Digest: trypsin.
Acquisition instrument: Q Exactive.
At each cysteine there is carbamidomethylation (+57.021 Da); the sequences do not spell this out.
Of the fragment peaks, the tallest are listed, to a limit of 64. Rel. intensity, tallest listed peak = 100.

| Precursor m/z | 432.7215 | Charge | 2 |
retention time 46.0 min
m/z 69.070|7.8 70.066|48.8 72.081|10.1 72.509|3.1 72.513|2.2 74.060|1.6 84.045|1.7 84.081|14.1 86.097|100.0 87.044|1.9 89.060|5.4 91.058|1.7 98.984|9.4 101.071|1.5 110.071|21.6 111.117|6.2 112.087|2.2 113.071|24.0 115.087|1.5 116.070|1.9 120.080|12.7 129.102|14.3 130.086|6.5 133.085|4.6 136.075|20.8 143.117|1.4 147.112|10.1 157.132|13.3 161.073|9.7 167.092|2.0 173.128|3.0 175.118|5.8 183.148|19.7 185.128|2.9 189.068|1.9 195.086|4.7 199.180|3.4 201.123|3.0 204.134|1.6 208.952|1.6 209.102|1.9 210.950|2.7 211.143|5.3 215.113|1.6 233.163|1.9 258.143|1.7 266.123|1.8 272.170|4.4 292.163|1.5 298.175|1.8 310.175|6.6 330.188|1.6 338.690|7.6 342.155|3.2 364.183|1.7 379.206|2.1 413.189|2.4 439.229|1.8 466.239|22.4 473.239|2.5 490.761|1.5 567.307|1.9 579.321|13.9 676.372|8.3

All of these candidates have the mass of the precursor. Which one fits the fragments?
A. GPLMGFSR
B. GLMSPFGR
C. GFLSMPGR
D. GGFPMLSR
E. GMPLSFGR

Candidate E. b and y ion matches: 2 for A, 2 for B, 1 for C, 1 for D and 7 for E.

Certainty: almost certain
Peaks accounted for: 70.066 [Imm-P] | 86.097 [Imm-L/I] | 112.087 [Imm-R-NH3] | 120.080 [Imm-F] | 161.073 [a2] | 173.128 [internal LS-CO] | 175.118 [y1] | 183.148 [internal PL-CO] | 189.068 [b2] | 201.123 [internal LS] | 211.143 [internal PL] | 215.113 [y2-NH3] | 298.175 [internal PLS] | 338.690 [y6(2+)] | 379.206 [y3] | 466.239 [y4] | 579.321 [y5] | 676.372 [y6]